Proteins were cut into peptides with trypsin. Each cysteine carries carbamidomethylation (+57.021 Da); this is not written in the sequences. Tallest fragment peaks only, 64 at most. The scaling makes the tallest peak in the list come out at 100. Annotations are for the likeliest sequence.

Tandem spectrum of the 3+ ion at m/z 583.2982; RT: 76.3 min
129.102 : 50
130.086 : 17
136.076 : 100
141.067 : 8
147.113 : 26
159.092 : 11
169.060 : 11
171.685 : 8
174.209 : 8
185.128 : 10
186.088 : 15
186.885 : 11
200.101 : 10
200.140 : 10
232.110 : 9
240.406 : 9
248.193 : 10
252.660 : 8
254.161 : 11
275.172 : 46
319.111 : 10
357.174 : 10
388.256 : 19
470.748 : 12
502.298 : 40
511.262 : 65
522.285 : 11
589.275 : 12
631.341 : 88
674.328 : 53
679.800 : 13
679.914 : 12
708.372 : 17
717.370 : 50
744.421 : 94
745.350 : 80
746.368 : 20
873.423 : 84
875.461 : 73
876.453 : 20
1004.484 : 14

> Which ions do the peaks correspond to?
[(136.076, "Y immonium"), (744.421, "y7"), (631.341, "y6"), (873.423, "b7"), (875.461, "y8"), (511.262, "b4"), (674.328, "b5"), (129.102, "y1-18"), (275.172, "y3"), (502.298, "y5"), (147.113, "y1"), (388.256, "y4"), (130.086, "y1-17"), (254.161, "b2"), (200.101, "internal AQ"), (200.140, "y2-18"), (357.174, "internal LEN")]

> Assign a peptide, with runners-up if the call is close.
PRQEYAQMLENLGAK
Probability correct: 0.99
Alternatives: none